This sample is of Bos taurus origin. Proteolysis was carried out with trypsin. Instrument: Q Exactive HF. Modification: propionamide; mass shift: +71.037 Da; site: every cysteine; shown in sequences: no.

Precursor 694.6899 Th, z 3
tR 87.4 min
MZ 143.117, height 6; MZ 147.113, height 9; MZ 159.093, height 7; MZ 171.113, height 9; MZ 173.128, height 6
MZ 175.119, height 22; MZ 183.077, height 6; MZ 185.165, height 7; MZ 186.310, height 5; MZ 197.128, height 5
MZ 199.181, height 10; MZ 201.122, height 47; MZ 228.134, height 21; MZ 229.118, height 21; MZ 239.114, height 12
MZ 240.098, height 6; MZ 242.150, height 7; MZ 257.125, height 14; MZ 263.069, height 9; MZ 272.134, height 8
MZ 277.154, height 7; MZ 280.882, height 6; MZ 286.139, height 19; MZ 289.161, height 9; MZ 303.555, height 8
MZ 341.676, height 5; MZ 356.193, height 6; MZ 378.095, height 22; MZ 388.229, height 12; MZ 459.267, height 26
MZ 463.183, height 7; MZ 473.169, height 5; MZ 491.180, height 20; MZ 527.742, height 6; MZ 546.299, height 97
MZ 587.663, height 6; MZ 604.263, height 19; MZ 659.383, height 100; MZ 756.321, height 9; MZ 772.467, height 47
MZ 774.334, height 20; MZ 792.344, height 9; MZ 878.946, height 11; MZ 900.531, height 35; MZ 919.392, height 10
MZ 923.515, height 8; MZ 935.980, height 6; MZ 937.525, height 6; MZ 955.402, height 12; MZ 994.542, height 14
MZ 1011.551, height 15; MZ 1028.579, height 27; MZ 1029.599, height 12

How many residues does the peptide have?
It has 18 residues.

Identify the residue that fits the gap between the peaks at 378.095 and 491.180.
Peak-to-peak difference 113.085; matches leucine or isoleucine (L/I), residue mass 113.084.

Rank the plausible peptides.
  M[+15.9949]DDLLTSYVQQLISAVNR [confident]

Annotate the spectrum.
y6 at 659.383, y5 at 546.299, y7 at 772.467, int(IS) at 201.122, y8 at 900.531, y9 at 1028.579, y4 at 459.267, y1 at 175.119, b3 at 378.095, int(DL) at 229.118, int(VQ) at 228.134, b7-18 at 774.334, b4 at 491.180, b5 at 604.263, y9-17 at 1011.551, int(QQ) at 257.125, y3 at 388.229, b8 at 955.402, y2 at 289.161, int(AV) at 171.113, b2 at 263.069, b7 at 792.344, y2-17 at 272.134, int(QL) at 242.150, a4 at 463.183, int(IS-28) at 173.128, int(VQQ) at 356.193, int(AV-28) at 143.117, b4-18 at 473.169

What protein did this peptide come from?
Unconventional myosin-VIIb (MYO7B, F1MLR9), residues 2111 to 2128.